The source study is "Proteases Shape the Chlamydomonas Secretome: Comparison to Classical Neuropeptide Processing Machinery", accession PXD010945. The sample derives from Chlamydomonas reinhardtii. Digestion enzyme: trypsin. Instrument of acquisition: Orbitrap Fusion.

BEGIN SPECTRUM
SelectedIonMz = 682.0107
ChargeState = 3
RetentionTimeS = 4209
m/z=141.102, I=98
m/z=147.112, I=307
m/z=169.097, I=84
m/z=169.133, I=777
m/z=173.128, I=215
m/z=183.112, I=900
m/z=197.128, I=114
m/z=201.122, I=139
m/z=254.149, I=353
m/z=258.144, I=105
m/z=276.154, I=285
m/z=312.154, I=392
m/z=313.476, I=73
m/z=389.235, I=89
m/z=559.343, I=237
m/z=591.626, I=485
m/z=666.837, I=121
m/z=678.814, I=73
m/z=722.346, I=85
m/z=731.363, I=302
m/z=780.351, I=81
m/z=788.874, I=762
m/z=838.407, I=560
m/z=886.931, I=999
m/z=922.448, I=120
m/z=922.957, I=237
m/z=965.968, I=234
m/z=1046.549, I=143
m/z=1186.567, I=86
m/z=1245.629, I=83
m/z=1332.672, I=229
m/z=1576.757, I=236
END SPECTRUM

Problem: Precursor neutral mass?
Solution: 2043.010 Da, obtained as 3 × (m/z − 1.00728).

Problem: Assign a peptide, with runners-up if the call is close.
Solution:
1. LSAPVDESAQTDRDGLLEK (almost certain, 99%)

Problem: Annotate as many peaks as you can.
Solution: internal AP-28 at 141.10; y1 at 147.11; internal AP at 169.10; internal PV-28 at 169.13; a2 at 173.13; b2-18 at 183.11; internal PV at 197.13; b2 at 201.12; b3-18 at 254.15; y2-18 at 258.14; y2 at 276.15; internal PVD at 312.15; y3 at 389.24; y5 at 559.34; y16^3 at 591.63; y12^2 at 666.84; y13-18^2 at 722.35; y13^2 at 731.36; y14-17^2 at 780.35; y14^2 at 788.87; y15^2 at 838.41; y16^2 at 886.93; y17^2 at 922.45; y17^2 M+1 at 922.96; y18^2 at 965.97; y9 at 1046.55; y11 at 1245.63; y12 at 1332.67; y14 at 1576.76